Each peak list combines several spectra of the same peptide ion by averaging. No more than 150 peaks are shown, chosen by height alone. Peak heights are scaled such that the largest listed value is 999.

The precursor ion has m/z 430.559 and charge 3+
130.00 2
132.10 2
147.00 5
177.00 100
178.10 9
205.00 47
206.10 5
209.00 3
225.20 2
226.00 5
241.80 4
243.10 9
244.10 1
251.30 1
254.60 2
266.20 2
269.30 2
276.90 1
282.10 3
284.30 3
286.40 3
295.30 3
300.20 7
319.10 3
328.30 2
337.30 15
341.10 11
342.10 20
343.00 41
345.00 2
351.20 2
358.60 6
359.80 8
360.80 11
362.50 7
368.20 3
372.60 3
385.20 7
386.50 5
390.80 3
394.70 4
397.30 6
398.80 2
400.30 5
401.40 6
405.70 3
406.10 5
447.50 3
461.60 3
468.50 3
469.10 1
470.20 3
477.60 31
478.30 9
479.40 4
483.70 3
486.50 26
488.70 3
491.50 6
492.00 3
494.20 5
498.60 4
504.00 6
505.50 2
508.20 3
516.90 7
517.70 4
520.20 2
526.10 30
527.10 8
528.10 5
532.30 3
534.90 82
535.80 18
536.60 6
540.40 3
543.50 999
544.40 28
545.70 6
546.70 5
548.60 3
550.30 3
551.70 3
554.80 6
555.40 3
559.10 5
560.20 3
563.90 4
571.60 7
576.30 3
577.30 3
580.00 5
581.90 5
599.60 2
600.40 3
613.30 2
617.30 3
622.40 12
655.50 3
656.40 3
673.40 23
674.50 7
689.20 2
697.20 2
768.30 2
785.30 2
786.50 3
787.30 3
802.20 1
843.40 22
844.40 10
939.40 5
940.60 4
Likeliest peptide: GFNQGIFELHK
Certainty: 0.99
Molecular formula: C60H88N16O16; Protein: Putative 2-hydroxyacid dehydrogenase UNK4.10 (SPAC2E11.10, O14075); Location: 131-141; Species: Schizosaccharomyces pombe; Stretches of unproven order: G1-F2, G5-I6, E8-K11
Assignments: 526.10 is y(4) | 673.40 is y(5) | 843.40 is y(7) | 486.50 is y(8)++ | 543.50 is y(9)++ | 205.00 is b(2) | 177.00 is a(2) | 527.10 is y(4) iso1 | 674.50 is y(5) iso1 | 844.40 is y(7) iso1

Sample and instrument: Species: Schizosaccharomyces pombe. Fragmentation was carried out by CID. Fragments were measured at unit resolution, so match them within 0.5 m/z.